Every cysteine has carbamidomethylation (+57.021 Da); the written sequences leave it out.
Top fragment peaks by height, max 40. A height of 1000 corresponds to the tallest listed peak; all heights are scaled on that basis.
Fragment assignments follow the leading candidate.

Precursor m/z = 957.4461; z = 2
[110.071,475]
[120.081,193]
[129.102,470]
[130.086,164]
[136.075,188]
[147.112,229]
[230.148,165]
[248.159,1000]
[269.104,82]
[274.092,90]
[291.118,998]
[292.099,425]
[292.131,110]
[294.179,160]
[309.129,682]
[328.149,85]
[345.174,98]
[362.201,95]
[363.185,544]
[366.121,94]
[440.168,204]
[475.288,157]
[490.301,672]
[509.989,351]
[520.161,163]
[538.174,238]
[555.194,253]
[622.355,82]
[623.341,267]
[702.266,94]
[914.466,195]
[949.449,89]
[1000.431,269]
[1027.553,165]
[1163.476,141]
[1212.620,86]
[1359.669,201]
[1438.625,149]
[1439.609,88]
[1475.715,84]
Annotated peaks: 147.112 = y1 +K, 248.159 = y2 +T, 363.185 = y3 +N(+0.98), 623.341 = y5 +FL, 914.466 = y7 +YQ, 1027.553 = y8 +L, 1212.620 = y10 +GQ, 1359.669 = y11 +F, 309.129 = b3 +GNH, 440.168 = b4 +M, 555.194 = b5 +D, 702.266 = b6 +F, 1000.431 = b9 +GQL, 1163.476 = b10 +Y, 1438.625 = b12 +QF, 129.102 = y1-H2O, 130.086 = y1-NH3, 230.148 = y2-H2O, 345.174 = y3-H2O, 291.118 = b3-H2O, 292.099 = b3-NH3, 538.174 = b5-NH3, 269.104 = internal-HM, 110.071 = imm H, 120.081 = imm F, 136.075 = imm Y
Suggested sequence: GNHMDFGQLYQFLN(+0.98)TK
Probability: 60%
Could also be: GNHMDFGQLYQ(+0.98)FLNTK 40%
Source protein: RWD domain-containing protein 2B (RWDD2B, P57060)
Protein's organism: Homo sapiens
Measured neutral mass: 1912.878 Da

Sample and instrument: Sample organism: Homo sapiens. The peptides come from proteins digested with trypsin. The data were collected using HCD fragmentation.